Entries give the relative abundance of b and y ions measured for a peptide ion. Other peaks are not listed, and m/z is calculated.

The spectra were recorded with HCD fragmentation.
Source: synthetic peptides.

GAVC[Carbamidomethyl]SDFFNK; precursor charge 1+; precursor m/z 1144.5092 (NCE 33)
129.07	3 b2
147.11	13 y1
228.13	31 b3
261.16	68 y2
388.16	26 b4
408.22	76 y3
475.20	11 b5
555.29	100 y4
590.22	39 b6
670.32	35 y5
737.29	43 b7
757.35	45 y6
884.36	20 b8
917.38	56 y7
998.40	5 b9
1016.45	17 y8
1087.49	5 y9

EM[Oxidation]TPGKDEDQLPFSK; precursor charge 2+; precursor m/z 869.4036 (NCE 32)
147.11	7 y1
234.14	34 y2
277.09	19 b2
378.13	10 b3
381.21	9 y3
478.27	100 y4
574.23	1 b10++
591.35	9 y5
603.80	2 y10++
632.31	5 y11++
680.84	46 y12++
719.41	10 y6
731.36	16 y13++
834.44	5 y7
963.48	7 y8
1019.40	3 b9
1078.51	14 y9
1147.46	2 b10
1206.60	3 y10
1260.54	7 b11
1263.62	7 y11
1360.67	27 y12
1461.72	2 y13

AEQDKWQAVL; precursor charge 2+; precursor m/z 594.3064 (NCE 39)
132.10	73 y1
201.09	100 b2
231.17	47 y2
329.15	23 b3
443.71	11 b7++
444.17	31 b4
572.27	25 b5
758.35	65 b6
886.41	38 b7
957.44	41 b8

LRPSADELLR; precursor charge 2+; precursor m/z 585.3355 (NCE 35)
175.12	36 y1
270.19	29 b2
401.29	11 y3
450.74	21 y8++
528.79	7 y9++
530.33	32 y4
640.34	32 b6
645.36	4 y5
716.39	7 y6
769.38	29 b7
803.43	11 y7
882.47	21 b8
900.48	100 y8
995.55	11 b9

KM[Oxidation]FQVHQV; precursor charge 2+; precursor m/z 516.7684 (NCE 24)
246.14	27 y2
383.20	20 y3
394.20	13 b6++
458.23	100 b7++
650.33	13 b5
757.40	20 y6
787.39	53 b6
904.43	33 y7

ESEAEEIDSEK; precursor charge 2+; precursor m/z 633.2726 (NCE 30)
147.11	9 y1
217.08	23 b2
276.16	6 y2
346.12	10 b3
363.19	33 y3
417.16	4 b4
460.71	3 y8++
478.21	64 y4
546.20	3 b5
591.30	53 y5
675.25	1 b6
720.34	100 y6
849.38	97 y7
920.42	88 y8
1049.46	32 y9
1136.50	8 y10

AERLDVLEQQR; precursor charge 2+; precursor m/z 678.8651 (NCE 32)
175.12	50 y1
201.09	21 b2
303.18	9 y2
357.19	32 b3
399.23	2 b7++
431.24	50 y3
463.75	3 b8++
470.27	7 b4
527.78	3 b9++
560.28	20 y4
578.83	77 y9++
585.30	100 b5
591.81	1 b10++
643.35	4 y10++
673.36	45 y5
684.37	32 b6
772.43	97 y6
797.45	37 b7
887.46	42 y7
926.49	56 b8
1000.54	45 y8
1054.55	20 b9
1182.61	18 b10

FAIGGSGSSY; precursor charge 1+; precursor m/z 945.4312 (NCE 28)
182.08	5 y1
219.11	31 b2
269.11	27 y2
332.20	11 b3
356.15	14 y3
389.22	13 b4
413.17	8 y4
446.24	12 b5
500.20	24 y5
533.27	20 b6
557.22	39 y6
590.29	17 b7
614.24	100 y7
677.33	22 b8
727.33	89 y8
764.36	15 b9
798.36	9 y9

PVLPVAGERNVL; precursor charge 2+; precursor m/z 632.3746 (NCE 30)
132.10	12 y1
197.13	81 b2
231.17	3 y2
310.21	29 b3
407.27	2 b4
477.77	20 y9++
506.33	2 b5
534.31	13 y10++
566.83	2 b11++
687.38	9 y6
758.42	17 y7
857.48	7 y8
954.54	100 y9
1067.62	16 y10
1166.69	2 y11

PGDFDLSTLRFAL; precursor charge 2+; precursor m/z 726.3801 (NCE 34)
132.10	3 y1
155.08	25 b2
203.14	2 y2
270.11	100 b3
350.21	1 y3
417.18	19 b4
506.31	11 y4
532.20	43 b5
551.78	13 b10++
619.39	9 y5
625.31	4 b11++
645.29	3 b6
660.83	4 b12++
720.44	19 y6
732.32	1 b7
807.47	61 y7
920.56	46 y8
1035.58	33 y9
1102.55	2 b10
1182.65	19 y10
1297.68	15 y11
1354.70	33 y12

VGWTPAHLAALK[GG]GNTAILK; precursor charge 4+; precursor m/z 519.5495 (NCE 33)
147.11	32 y1
157.10	26 b2
187.14	2 y3++
260.20	33 y2
343.18	6 b3
373.28	13 y3
444.22	7 b4
444.32	11 y4
467.25	4 b9++
479.79	21 y8++
536.33	14 y9++
544.66	10 y15+++
545.37	10 y5
571.85	4 y10++
578.34	8 y16+++
659.41	15 y6
663.91	6 y12++
680.38	4 b12++
716.43	100 y7
732.44	20 y13++
767.96	4 y14++
816.48	58 y15++
867.01	34 y16++
958.57	24 y8
1004.53	6 b10
1071.65	11 y9
1142.69	9 y10
1213.73	13 y11
1326.81	8 y12